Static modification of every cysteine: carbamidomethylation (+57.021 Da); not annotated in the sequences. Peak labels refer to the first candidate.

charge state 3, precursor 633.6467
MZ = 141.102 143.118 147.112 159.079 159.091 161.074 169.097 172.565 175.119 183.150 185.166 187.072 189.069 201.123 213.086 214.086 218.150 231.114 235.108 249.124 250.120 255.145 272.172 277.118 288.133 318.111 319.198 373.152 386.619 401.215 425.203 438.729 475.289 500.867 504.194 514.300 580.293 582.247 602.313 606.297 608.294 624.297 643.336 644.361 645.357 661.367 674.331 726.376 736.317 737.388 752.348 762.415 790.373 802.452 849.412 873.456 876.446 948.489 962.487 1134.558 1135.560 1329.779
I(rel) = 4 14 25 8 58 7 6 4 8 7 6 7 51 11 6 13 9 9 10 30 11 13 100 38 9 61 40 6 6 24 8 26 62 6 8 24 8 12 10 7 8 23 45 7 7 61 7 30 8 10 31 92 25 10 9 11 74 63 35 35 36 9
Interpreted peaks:
y1+ +R 175.119
y2+ +P 272.172
y3+ +E 401.215
y4+ +I 514.300
y5+ +E 643.336
y6+ +M(+15.99) 790.373
b5+ 608.294
b7+ +GS 752.348
b8+ +P 849.412
b8++ 425.203
b9+ +L 962.487
y2-NH3+ 255.145
y6-CH4SO+ 726.376
a2+ 143.118
imm(W) 159.091
Match: GIWNHGSPLFM(+15.99)EIEPR
Confidence in the match: very strong, 99%
Molecular formula: C86H127N23O24S; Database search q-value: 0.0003; Protein match: Nucleoside-specific channel-forming protein Tsx (tsx, P0A928); Position in protein: 90-105; Species: Escherichia coli; Observed mass: 1897.918 Da; Residues the ladder does not order: G1-H5, G6-S7
Further peaks fit a co-eluting peptide: MGEWTWGVTAK (2+), giving y1+ 147.112, b2+ 189.069, y2+ 218.150, b3+ 318.111, y3+ 319.198, y5+ 475.289, b4+ 504.194, y6+ 661.367, y7+ 762.415, y8+ 948.489, y10+ 1134.558

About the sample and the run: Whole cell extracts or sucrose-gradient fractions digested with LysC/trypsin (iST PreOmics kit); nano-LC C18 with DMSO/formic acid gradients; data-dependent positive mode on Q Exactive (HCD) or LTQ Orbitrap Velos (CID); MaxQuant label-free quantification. Conditions of this sample: organism: Bdellovibrio bacteriovorus; material: cells; extract: whole cell extract; method: Q Exactive, HCD, 120 min gradient. Proteins were cut into peptides with trypsin. The fragmentation method was HCD.